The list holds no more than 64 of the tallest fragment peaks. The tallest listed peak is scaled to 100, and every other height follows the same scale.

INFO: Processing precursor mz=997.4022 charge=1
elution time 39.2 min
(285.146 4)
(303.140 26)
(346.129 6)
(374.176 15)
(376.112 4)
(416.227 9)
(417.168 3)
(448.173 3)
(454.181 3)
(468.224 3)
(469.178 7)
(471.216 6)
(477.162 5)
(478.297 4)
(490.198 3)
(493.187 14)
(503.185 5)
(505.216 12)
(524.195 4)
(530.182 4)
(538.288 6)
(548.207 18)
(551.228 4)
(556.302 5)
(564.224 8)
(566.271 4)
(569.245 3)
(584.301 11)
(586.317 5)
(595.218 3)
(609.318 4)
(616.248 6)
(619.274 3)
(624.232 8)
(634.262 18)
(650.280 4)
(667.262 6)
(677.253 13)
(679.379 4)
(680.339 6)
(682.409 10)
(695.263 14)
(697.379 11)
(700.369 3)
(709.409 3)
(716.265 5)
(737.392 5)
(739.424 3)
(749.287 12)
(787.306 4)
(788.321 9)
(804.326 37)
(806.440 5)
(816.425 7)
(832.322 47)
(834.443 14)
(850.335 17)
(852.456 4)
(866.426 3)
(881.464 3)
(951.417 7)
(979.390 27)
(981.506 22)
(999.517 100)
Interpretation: FTDEMAHF (very high, 99%)
PTMs: none
Elemental formula: C45H60N10O14S
Theoretical neutral mass: 996.4011 Da
Mass error: -6.2 ppm
Explained intensity: 44%
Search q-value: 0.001
Order not shown by the fragments: none
Marked peaks: 303.140 is y2 +HF, 374.176 is y3 +A, 505.216 is y4 +M, 634.262 is y5 +E, 749.287 is y6 +D, 850.335 is y7 +T, 493.187 is b4, 624.232 is b5 +M, 695.263 is b6 +A, 832.322 is b7 +H, 616.248 is y5-H2O, 677.253 is b6-H2O, 667.262 is a6, 804.326 is a7, 979.390 is p-H2O, 376.112 is internal DEM, 469.178 is internal EMAH, 477.162 is internal TDEM

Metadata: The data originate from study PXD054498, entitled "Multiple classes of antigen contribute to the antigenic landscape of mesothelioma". Sampled organism(s): Homo sapiens. Take into account that no protease digestion was applied to these peptides. Analysis was carried out on Bruker Daltonics timsTOF series.